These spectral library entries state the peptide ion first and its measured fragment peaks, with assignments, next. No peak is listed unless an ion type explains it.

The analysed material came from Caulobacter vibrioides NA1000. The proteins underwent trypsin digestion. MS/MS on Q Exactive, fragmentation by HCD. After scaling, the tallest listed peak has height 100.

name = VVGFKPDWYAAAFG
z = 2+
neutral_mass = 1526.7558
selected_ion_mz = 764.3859
M/Z, int, ion
120.08, 100, immonium F
136.08, 37, immonium Y
159.09, 7, immonium W
171.15, 36, a2
199.14, 29, b2
223.11, 47, y2
375.24, 4, a4
403.23, 4, b4
531.32, 5, b5
546.78, 17, b9^2
562.23, 3, internal PDWY
582.30, 17, b10^2
617.81, 6, b11^2
929.48, 16, b8
1092.54, 7, b9
1107.52, 12, y10-18
1163.58, 6, b10
1234.61, 5, b11
1305.64, 6, b12
1306.65, 6, b12 M+1
Estimated confidence: 0.99

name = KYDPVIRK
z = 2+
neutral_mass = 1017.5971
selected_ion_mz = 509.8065
M/Z, int, ion
72.08, 16, immonium V
84.08, 100, immonium K-17
86.10, 20, immonium L/I
101.11, 12, a1
112.09, 3, immonium R-17
129.10, 98, y1-18
130.09, 7, y1-17
136.08, 9, immonium Y
147.11, 10, y1
275.14, 3, b2-17
292.17, 4, b2
306.71, 3, y5^2
390.16, 3, b3-17
407.19, 15, b3
445.76, 4, y7^2
501.29, 9, precursor-17^2
612.42, 68, y5
727.45, 19, y6
890.51, 12, y7
Estimated confidence: 0.90